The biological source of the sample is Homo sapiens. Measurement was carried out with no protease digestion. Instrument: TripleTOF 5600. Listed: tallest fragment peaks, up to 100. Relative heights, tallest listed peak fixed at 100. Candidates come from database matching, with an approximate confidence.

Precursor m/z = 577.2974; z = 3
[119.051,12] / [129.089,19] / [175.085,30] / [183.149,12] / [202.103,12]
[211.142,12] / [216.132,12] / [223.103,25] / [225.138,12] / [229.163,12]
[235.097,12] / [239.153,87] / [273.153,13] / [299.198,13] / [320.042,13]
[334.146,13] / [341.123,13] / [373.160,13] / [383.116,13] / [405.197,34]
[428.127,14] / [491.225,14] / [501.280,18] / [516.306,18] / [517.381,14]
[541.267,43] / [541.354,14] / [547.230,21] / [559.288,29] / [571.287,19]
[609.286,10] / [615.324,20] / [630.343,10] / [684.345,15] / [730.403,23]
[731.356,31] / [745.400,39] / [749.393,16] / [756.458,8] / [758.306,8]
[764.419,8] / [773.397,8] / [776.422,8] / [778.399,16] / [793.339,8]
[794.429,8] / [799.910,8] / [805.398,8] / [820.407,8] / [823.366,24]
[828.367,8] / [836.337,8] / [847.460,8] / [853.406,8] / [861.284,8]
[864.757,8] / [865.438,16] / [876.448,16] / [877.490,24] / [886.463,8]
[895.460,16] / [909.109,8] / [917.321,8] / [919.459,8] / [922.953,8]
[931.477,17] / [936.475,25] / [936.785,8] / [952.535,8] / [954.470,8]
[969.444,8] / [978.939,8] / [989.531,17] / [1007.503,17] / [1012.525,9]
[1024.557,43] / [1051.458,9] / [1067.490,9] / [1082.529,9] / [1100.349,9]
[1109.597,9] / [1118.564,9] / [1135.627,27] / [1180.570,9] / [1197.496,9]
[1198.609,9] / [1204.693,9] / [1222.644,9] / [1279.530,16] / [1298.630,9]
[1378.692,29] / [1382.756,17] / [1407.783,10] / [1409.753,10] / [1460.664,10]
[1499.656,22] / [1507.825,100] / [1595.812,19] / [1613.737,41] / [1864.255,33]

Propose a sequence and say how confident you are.
  LPFWAYSAAKSWVFG (prob. 0.99)

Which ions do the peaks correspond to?
183.149 = a2, 211.142 = b2, 223.103 = y2, 405.197 = int. FWA, 501.280 = int. KSWV, 559.288 = b10-H2O++, 571.287 = parent-H2O+++, 615.324 = b5, 745.400 = b13-H2O++, 776.422 = y7-H2O, 778.399 = b6, 794.429 = y7, 799.910 = y14-H2O++, 847.460 = y8-H2O, 865.438 = b7, 936.475 = b8, 952.535 = y9, 989.531 = b9-H2O, 1007.503 = b9, 1118.564 = b10-NH3, 1135.627 = b10, 1222.644 = b11, 1507.825 = b13

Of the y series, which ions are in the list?
y2, y7 and y9.

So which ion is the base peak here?
m/z 1507.825 is labelled b13, which refers to the first 13 residues (LPFWAYSAAKSWV), charge 1+.

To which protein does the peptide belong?
C-C chemokine receptor type 7 (CCR7, P32248), residues 111 to 125.